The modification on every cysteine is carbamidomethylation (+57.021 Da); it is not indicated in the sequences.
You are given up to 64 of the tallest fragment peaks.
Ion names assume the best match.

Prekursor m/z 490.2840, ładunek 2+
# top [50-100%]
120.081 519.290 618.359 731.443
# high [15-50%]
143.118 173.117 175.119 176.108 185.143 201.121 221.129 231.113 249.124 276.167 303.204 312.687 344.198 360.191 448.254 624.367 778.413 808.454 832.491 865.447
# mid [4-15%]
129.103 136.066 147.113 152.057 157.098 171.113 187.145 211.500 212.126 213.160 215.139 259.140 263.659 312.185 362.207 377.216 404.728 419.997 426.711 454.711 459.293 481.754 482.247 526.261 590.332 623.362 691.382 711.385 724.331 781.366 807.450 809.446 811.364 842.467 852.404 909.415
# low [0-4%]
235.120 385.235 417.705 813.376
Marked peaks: imm F = 120.081 | VA-CO internal = 143.118 | VA internal = 171.113 | y(1)+ = 175.119 | TL-CO internal = 187.145 | LV internal = 213.160 | TL internal = 215.139 | a(2)+ = 221.129 | b(2)-H2O+ = 231.113 | b(2)+ = 249.124 | y(2)-NH3+ = 259.140 | y(2)+ = 276.167 | b(3)-H2O+ = 344.198 | y(3)-NH3+ = 360.191 | b(3)+ = 362.207 | y(3)+ = 377.216 | y(4)+ = 448.254 | y(5)+ = 519.290 | y(6)+ = 618.359 | y(7)+ = 731.443 | y(8)+ = 832.491
Peptide matches:
- FTLVAATTR [99%]
Theoretical neutral mass: 978.5498 Da
Explained intensity: 55%
Organism: Brucella abortus
Measured neutral mass: 978.553 Da

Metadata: The sample comes from Brucella abortus. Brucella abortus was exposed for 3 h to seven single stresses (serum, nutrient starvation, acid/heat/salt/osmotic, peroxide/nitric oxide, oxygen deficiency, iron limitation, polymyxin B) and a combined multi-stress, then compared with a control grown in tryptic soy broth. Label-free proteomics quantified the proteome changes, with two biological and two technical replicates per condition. Recorded for this sample: strain: 104-M; material: cells. Cleavage enzyme: trypsin. The data come from Q Exactive.